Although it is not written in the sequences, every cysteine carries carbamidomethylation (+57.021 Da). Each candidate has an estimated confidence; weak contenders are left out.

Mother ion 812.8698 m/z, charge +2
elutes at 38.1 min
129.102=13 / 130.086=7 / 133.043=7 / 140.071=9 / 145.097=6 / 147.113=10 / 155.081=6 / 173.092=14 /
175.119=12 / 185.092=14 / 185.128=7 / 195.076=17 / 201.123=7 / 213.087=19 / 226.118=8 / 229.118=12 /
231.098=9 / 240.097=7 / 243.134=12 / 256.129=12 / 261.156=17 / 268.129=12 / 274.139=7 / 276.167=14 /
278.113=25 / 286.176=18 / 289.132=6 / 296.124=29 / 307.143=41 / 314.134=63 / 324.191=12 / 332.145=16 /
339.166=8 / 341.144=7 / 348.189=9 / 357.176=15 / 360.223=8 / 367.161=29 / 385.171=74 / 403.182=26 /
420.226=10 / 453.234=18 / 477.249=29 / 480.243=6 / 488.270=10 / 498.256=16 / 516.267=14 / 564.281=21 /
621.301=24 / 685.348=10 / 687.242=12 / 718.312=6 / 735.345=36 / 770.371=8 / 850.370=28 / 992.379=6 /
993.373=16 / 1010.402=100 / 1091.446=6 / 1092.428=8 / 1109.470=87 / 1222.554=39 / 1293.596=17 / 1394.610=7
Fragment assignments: 147.113 (y1 +K) | 307.143 (y2 +C) | 420.226 (y3 +L) | 477.249 (y4 +G) | 564.281 (y5 +S) | 621.301 (y6 +G) | 735.345 (y7 +N) | 850.370 (y8 +D) | 1010.402 (y9 +C) | 1109.470 (y10 +V) | 1222.554 (y11 +L) | 1293.596 (y12 +A) | 231.098 (b2 +ET) | 332.145 (b3 +T) | 403.182 (b4 +A) | 516.267 (b5 +L) | 129.102 (y1-H2O) | 130.086 (y1-NH3) | 289.132 (y2-H2O) | 718.312 (y7-NH3) | 993.373 (y9-NH3) | 213.087 (b2-H2O) | 314.134 (b3-H2O) | 385.171 (b4-H2O) | 498.256 (b5-H2O) | 488.270 (a5) | 145.097 (TA-CO internal) | 155.081 (TA-H2O internal) | 173.092 (TA internal) | 185.128 (AL internal) | 256.129 (TTA-H2O internal) | 274.139 (TTA internal) | 286.176 (TAL internal) | 133.043 (Imm-C(cam))
Best candidate: ETTALVCDNGSGLCK [very strong, 99%]
Mods: only the fixed ones
Chemical formula: C64H109N19O26S2
Bonds covered: 13 of 14
From protein: Actin, gamma-enteric smooth muscle (ACTG2, P63267)
Measured neutral mass: 1623.725 Da
Stretches of unproven order: E1-T2

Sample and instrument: The sample material stems from Homo sapiens. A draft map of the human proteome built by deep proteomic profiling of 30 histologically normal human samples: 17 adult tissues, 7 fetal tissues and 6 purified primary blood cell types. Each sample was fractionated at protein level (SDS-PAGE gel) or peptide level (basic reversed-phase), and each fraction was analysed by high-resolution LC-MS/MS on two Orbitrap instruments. Sample details: clinical group: histologically normal; time: adult; material: prostate; extract: basic reversed-phase peptide fractionation; method: basic reversed-phase fractionation, LTQ Orbitrap Elite; fraction: 21. Ions fragmented via HCD.